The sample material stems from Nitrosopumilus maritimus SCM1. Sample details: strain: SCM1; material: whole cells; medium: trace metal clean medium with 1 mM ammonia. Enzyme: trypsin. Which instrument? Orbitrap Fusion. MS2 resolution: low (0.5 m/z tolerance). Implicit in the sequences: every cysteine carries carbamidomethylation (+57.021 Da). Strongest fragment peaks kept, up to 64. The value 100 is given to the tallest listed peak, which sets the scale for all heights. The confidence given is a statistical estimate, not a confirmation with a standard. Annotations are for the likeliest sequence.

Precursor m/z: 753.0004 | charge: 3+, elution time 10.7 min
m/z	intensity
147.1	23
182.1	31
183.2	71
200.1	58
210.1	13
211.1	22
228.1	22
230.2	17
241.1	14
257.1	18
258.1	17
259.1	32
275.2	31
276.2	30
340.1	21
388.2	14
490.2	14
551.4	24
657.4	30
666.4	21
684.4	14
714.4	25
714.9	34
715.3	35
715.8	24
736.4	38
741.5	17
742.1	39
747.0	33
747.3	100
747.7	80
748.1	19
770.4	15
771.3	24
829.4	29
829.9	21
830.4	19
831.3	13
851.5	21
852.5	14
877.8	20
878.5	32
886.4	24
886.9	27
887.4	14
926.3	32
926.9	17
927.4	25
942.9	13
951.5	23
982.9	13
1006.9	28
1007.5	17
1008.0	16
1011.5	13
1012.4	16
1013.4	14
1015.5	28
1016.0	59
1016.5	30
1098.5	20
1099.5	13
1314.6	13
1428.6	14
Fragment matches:
147.1,y1
200.1,a2
210.1,b2-H2O
211.1,b2-NH3
228.1,b2
257.1,y2-H2O
275.2,y2
340.1,b3-NH3
388.2,y3
551.4,y4
657.4,y10^2
684.4,b6-NH3
714.4,y5
714.9,y11^2
747.3,parent-H2O^3
829.4,b7 or y13^2
851.5,y6
852.5,y6 13C
886.4,y14^2
926.3,b8-H2O or b15-H2O^2
1011.5,y7
1015.5,y16^2
1098.5,y8
1099.5,y8 13C
1428.6,y11
Call: QVEENTQDSQSCHYYLQK - 99%
Explained intensity: 40%
Cleavages seen: 12 of 17
Residues whose order the peaks leave open: Q1-V2, N5-Q7, S9-Q10